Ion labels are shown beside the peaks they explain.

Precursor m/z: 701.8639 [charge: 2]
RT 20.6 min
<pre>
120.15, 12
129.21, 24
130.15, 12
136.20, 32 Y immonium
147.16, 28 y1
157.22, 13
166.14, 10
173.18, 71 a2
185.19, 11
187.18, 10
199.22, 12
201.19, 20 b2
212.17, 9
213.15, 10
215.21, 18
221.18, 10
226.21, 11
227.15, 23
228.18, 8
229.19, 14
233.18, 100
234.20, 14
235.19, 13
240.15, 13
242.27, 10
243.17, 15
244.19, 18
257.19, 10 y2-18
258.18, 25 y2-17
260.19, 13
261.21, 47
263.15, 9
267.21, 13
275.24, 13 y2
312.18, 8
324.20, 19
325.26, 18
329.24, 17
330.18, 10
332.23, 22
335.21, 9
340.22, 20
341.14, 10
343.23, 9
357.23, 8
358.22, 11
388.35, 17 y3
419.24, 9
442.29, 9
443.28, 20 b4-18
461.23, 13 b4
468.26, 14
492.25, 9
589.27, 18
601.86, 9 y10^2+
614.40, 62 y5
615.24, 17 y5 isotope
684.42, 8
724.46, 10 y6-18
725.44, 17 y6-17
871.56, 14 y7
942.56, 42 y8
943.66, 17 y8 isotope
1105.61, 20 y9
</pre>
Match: SIPYAEQPEIQK - 0.99
Formula: C63H99N15O21
Calculated mass: 1401.7140 Da
Precursor error: -0.5 ppm
Intensity explained: 39%
Backbone bonds with an ion: 8 of 11
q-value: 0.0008
From protein: Glyoxalase domain-containing protein 4 (552722, A0A7M7R9K2)
Cleavage: one end was not made by the enzyme
Order not shown by the fragments: S1-I2, E6-Q7, P8-E9

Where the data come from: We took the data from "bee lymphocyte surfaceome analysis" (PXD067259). The sample under study is from Apis mellifera. Sample details: material: hemocytes; extract: cell-surface tryptic shaving peptides. The peptides come from proteins digested with trypsin. The fragmentation method was HCD, and the measurements were made on Orbitrap Exploris 240. Fragment m/z values are accurate only to about 0.5.